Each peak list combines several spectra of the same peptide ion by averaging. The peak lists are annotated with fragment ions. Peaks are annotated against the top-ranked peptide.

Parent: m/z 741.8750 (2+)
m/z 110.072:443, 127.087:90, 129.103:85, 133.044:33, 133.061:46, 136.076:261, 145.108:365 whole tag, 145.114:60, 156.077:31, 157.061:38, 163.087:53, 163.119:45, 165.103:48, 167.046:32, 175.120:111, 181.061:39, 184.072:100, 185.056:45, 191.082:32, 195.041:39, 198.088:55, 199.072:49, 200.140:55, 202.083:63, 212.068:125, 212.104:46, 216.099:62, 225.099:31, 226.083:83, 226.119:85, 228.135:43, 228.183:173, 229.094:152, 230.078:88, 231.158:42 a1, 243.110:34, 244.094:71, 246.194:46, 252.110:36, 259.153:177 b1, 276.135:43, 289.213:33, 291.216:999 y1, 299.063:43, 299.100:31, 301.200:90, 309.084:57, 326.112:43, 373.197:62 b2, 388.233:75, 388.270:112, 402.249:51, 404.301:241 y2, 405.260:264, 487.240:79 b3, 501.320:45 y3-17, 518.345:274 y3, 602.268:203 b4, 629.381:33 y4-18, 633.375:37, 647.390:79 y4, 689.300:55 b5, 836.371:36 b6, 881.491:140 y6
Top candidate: (itraq4)-NNNDSFENLK(itraq4) (confident)
Modified residues: an iTRAQ 4-plex tag on the N-terminus and an iTRAQ 4-plex tag on K10

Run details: Taxonomy: Plasmodium falciparum. The experiment used HCD for fragmentation.